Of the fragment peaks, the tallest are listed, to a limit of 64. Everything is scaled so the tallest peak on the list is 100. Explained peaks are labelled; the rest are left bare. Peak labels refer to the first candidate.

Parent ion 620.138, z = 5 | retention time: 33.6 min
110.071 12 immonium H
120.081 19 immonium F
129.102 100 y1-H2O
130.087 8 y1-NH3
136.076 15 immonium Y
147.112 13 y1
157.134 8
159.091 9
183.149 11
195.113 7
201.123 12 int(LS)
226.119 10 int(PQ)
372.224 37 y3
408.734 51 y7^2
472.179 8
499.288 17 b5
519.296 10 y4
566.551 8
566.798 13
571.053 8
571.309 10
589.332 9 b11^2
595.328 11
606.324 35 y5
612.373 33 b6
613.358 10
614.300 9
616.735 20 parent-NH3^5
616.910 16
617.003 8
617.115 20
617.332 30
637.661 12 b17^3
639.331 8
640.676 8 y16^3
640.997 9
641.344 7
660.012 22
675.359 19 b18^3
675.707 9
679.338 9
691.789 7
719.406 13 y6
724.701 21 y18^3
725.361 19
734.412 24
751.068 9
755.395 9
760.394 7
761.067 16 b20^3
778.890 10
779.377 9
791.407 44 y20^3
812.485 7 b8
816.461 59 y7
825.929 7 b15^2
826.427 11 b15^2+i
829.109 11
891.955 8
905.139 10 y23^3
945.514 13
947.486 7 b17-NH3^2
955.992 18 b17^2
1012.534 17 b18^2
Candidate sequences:
  KAALDLLSLHDERGMPYLKEPLSFPQK (99%)
Modified residues: none | Backbone bonds with an ion: 16 of 26 | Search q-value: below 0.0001 | Protein's organism: Akkermansia muciniphila

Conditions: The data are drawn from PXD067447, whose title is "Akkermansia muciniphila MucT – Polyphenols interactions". Biological source: Akkermansia muciniphila ATCC BAA-835. Conditions of this sample: strain: MucT (ATCC BAA-835); material: cells; medium: basal medium; treatment: vehicle control; time: 12 h. Digested with trypsin. Spectra were acquired by HCD fragmentation; the instrument was Orbitrap Exploris 480.